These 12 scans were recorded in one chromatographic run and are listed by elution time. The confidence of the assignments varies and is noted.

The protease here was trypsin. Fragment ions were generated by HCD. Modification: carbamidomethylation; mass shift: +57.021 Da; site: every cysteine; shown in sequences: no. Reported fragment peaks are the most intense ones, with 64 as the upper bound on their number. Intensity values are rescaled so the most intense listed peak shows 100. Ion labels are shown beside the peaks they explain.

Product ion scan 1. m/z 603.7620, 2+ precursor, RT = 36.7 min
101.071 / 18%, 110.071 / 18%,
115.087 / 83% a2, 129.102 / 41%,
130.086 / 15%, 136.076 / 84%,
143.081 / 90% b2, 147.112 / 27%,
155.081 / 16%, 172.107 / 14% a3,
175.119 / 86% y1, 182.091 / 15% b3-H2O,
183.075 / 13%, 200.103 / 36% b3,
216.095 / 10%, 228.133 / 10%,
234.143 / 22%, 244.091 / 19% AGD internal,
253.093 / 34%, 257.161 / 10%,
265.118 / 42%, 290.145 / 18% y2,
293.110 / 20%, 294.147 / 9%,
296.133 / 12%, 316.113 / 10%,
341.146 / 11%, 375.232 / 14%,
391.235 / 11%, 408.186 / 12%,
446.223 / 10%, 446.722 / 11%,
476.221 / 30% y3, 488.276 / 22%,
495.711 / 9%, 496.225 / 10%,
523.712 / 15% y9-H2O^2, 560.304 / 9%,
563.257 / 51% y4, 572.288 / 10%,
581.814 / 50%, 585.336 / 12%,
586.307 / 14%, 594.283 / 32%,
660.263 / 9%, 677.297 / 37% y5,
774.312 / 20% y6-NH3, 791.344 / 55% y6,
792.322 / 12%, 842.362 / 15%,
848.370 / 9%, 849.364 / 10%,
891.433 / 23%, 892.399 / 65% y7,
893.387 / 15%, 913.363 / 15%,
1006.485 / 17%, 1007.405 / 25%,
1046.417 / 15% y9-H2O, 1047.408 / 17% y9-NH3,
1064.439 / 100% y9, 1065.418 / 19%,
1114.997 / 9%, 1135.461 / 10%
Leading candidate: AAGDTNNSWDR (0.99)
Theoretical neutral mass: 1205.5061 Da

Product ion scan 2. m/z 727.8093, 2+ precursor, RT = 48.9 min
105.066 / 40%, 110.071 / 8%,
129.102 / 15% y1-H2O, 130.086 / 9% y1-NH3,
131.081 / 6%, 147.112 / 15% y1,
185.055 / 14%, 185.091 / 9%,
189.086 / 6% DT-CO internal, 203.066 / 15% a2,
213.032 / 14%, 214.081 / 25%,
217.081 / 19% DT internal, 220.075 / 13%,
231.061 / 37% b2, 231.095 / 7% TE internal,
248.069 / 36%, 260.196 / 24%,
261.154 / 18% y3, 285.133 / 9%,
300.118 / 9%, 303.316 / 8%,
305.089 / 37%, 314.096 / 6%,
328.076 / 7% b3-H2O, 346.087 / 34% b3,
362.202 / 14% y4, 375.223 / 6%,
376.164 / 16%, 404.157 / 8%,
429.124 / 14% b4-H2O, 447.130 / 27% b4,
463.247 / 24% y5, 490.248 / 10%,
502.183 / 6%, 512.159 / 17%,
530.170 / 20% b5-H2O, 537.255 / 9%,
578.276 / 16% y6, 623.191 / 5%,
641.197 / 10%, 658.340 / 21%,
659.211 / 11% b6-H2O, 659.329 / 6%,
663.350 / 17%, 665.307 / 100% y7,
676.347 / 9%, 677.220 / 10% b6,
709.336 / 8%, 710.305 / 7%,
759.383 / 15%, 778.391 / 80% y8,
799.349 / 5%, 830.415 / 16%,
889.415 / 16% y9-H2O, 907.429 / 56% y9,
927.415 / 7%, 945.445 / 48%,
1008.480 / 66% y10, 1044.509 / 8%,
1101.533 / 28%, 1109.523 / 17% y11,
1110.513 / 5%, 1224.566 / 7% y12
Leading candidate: DDDTTEISDTTGGK (0.99)
Theoretical neutral mass: 1453.6056 Da

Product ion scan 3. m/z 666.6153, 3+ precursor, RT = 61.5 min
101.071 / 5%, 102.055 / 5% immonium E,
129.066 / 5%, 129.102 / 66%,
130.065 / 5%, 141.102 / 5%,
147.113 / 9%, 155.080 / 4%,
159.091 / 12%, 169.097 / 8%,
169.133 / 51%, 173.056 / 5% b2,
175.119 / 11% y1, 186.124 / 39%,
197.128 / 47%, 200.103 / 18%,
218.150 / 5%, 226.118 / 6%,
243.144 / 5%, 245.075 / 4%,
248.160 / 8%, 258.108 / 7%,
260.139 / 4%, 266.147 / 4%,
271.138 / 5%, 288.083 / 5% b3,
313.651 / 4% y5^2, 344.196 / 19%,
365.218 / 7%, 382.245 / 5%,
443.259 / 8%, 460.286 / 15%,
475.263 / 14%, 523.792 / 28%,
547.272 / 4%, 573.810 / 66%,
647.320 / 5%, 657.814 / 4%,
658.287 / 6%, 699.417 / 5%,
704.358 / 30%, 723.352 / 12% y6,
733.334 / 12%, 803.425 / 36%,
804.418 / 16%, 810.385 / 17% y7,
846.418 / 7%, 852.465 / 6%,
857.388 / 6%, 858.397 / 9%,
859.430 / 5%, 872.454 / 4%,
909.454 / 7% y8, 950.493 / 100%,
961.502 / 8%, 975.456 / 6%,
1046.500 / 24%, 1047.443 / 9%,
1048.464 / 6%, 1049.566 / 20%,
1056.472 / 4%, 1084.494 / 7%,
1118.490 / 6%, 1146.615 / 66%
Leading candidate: GDDEDDDVDLVSPHENAR (0.90)
Theoretical neutral mass: 1996.8246 Da

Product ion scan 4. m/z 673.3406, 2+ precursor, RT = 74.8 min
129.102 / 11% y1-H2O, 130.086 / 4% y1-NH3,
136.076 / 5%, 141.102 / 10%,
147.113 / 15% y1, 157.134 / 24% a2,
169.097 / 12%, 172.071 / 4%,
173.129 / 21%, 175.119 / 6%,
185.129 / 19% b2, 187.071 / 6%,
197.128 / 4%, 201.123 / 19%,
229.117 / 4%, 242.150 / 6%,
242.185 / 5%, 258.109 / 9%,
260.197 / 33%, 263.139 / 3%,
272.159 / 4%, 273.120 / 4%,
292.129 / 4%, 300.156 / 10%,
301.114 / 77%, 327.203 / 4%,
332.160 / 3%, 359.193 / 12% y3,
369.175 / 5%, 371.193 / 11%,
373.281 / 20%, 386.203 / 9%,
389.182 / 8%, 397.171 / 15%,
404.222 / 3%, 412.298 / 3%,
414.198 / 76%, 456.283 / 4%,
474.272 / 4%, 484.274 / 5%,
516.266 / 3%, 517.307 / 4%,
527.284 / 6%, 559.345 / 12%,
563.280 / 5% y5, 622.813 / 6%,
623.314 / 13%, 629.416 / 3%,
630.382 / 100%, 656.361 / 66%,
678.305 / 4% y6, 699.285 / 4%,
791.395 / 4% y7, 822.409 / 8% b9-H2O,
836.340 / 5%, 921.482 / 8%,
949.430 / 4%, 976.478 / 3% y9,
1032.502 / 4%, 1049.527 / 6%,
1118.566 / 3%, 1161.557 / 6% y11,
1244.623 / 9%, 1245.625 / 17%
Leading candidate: AIANGQLDGFPDK (0.90)
Theoretical neutral mass: 1344.6674 Da

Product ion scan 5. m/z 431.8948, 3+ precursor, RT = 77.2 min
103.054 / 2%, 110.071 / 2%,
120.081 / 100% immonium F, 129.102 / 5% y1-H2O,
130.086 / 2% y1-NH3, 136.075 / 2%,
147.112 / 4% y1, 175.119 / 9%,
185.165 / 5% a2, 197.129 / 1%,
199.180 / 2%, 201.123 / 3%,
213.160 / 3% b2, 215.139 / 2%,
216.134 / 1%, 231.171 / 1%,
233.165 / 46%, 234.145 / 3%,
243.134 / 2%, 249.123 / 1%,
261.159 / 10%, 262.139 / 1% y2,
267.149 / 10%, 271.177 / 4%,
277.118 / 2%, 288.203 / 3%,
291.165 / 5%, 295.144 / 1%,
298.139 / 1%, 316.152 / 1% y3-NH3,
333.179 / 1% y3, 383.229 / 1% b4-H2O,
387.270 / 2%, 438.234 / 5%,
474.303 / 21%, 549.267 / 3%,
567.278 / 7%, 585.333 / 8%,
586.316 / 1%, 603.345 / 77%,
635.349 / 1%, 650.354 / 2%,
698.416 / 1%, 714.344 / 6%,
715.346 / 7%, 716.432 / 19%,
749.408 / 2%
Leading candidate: LVSTIDANFADK (0.90)
Theoretical neutral mass: 1292.6612 Da
Likely also present: FFEFGSK, 2+, precursor 431.21. Ions: 234.15 (y2), 291.17 (y3), 295.14 (b2), 438.23 (y4), 567.28 (y5), 714.34 (y6)

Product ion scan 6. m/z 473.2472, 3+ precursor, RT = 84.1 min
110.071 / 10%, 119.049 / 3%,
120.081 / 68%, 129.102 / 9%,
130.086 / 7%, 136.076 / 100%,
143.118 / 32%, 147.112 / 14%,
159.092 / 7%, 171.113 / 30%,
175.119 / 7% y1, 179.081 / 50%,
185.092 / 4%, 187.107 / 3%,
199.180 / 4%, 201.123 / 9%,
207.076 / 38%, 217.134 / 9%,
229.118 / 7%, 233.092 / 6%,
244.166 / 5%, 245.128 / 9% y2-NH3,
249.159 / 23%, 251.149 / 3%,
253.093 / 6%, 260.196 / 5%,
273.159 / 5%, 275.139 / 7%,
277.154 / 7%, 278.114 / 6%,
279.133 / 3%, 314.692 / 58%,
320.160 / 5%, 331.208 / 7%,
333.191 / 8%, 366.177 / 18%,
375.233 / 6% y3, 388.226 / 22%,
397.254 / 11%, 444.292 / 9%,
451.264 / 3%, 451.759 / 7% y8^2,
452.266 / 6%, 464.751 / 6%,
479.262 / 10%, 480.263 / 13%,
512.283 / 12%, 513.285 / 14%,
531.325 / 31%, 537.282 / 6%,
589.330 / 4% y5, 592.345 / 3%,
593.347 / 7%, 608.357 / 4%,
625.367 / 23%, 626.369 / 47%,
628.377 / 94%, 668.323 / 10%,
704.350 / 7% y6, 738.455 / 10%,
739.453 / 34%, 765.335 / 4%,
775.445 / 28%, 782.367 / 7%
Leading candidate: ASTQQVVDDVLSR (0.65)

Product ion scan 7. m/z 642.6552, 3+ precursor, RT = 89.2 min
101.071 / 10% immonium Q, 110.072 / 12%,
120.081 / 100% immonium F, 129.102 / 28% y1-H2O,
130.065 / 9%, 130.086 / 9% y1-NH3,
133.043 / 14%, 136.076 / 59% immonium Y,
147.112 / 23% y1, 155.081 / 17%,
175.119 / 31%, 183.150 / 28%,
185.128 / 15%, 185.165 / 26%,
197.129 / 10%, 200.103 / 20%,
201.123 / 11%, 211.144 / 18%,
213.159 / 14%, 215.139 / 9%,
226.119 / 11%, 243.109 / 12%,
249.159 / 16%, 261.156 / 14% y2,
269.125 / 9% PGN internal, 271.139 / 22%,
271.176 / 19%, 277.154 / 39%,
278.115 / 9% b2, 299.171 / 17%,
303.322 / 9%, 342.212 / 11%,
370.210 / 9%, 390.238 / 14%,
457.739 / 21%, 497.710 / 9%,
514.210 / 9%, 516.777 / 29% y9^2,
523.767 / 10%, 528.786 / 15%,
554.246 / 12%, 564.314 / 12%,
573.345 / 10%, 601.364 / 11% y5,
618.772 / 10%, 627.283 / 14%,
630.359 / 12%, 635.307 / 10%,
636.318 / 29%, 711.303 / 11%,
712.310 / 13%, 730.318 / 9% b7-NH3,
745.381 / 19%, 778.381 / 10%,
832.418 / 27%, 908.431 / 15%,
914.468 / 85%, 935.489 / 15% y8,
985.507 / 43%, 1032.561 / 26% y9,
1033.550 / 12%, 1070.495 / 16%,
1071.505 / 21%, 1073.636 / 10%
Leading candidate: YNGQQGVFPGNYVQLNK (0.90)
Theoretical neutral mass: 1924.9432 Da

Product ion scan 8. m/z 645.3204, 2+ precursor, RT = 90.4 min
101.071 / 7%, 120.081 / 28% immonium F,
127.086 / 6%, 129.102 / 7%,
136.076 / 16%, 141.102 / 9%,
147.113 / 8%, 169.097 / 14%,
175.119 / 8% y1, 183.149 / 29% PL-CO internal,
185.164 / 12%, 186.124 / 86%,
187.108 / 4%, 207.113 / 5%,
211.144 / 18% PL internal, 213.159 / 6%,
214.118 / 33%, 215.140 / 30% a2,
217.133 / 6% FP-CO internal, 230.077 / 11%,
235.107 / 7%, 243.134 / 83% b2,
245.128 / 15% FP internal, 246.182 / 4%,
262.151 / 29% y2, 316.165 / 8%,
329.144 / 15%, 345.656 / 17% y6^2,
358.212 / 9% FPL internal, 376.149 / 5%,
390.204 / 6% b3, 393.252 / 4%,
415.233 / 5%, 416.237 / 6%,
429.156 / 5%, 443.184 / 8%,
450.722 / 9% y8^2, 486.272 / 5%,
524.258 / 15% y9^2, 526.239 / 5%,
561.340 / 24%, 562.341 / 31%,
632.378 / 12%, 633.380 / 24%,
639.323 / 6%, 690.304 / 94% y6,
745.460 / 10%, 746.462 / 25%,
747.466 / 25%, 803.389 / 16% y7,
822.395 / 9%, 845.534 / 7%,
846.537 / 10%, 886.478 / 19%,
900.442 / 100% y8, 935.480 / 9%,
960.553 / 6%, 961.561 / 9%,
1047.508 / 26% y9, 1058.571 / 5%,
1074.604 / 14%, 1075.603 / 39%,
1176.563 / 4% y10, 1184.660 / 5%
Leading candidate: IEFPLPSEDSR (0.99)
Theoretical neutral mass: 1288.6299 Da

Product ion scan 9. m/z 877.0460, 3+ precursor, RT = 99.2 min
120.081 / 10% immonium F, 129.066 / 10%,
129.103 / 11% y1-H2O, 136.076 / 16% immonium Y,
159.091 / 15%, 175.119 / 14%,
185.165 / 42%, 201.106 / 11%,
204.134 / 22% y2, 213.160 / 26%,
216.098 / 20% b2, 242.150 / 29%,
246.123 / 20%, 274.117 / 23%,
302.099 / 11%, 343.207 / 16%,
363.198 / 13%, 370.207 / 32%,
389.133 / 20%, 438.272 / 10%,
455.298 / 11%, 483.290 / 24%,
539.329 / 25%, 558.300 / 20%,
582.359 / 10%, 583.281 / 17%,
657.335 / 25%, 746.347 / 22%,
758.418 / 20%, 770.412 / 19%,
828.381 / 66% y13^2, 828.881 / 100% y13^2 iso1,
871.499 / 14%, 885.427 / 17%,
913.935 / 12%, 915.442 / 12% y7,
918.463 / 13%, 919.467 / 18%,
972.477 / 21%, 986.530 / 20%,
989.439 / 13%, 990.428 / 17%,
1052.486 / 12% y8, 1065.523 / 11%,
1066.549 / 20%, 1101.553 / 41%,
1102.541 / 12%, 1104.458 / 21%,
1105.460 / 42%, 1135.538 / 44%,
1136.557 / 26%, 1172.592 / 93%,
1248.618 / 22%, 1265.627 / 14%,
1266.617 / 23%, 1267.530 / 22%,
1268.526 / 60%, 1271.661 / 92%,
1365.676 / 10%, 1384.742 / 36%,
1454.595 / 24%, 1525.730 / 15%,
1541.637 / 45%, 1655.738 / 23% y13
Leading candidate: TNDDNDEGIPVDEYHFCQYLGK (0.60)

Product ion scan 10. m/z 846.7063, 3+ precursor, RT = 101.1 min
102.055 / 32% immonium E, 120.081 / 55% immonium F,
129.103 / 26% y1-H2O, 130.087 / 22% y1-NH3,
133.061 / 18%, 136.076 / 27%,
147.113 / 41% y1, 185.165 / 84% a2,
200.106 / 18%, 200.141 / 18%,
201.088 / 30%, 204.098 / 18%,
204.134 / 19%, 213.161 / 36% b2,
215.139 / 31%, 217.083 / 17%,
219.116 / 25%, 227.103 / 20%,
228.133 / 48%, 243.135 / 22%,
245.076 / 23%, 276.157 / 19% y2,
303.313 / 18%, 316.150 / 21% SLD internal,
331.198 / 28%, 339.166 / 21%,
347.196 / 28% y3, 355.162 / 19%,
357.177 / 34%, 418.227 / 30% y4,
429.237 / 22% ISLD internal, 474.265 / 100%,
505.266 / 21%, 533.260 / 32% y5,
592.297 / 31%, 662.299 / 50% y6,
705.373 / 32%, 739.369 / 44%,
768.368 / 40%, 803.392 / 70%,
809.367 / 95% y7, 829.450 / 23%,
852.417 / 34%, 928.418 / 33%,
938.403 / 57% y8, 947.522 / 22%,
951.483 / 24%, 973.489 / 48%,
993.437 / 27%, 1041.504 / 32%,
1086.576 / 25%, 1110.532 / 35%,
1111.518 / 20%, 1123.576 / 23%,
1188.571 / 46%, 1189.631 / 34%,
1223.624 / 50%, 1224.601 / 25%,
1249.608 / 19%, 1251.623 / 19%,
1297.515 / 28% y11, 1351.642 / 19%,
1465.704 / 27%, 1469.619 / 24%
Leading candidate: VISLDLNNNEEDDEEFEDAAEK (0.90)
Theoretical neutral mass: 2537.0929 Da

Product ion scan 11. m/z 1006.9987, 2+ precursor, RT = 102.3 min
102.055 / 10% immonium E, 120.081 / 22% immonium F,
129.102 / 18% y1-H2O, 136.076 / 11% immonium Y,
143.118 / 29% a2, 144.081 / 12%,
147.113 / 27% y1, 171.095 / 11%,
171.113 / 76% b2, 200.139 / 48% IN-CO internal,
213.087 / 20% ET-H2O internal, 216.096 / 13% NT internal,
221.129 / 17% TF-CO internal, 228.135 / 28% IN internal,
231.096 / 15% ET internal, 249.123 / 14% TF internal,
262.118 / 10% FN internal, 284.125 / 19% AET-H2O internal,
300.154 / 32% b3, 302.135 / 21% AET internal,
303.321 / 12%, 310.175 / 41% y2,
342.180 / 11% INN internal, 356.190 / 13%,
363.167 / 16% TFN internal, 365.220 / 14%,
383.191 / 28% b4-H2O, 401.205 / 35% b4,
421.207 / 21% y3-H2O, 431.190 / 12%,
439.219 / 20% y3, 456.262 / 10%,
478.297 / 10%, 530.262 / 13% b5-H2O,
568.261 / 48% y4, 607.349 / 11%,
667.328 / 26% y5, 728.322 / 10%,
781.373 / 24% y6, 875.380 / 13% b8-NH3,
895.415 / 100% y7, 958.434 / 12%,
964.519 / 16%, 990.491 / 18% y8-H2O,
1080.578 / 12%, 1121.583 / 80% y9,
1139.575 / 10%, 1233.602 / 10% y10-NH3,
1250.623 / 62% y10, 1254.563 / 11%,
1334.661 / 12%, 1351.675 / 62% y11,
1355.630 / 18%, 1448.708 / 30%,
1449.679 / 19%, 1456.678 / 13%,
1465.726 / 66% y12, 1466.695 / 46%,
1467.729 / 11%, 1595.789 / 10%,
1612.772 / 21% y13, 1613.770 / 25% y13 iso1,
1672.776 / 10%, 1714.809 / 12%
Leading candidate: VAETFNTEIINNVEEYK (0.99)
Theoretical neutral mass: 2011.9739 Da

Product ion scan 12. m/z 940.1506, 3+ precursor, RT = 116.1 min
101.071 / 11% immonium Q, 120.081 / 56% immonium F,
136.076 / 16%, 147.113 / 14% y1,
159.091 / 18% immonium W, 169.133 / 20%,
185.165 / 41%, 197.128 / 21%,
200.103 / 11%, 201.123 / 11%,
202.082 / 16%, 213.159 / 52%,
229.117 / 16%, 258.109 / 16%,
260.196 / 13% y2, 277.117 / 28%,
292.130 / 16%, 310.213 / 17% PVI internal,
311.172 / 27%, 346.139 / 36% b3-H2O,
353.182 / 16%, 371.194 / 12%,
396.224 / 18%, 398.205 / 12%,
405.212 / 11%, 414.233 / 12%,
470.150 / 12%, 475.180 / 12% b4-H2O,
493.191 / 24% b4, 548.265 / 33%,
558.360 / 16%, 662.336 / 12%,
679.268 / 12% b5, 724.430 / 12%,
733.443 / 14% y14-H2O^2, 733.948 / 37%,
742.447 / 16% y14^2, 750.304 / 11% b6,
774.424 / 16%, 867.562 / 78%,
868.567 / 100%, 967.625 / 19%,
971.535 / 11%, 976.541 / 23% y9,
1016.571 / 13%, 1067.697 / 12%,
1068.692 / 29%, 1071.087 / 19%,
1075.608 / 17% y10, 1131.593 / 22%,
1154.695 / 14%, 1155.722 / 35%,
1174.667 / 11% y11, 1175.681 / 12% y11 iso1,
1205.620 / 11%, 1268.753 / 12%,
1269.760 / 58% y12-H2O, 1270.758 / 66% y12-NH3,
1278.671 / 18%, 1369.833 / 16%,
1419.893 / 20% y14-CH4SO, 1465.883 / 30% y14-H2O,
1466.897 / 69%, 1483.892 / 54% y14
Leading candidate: DTFEWAQENDVPVIVVSSGM[+15.9949]KPIIK (0.90)
Theoretical neutral mass: 2817.4259 Da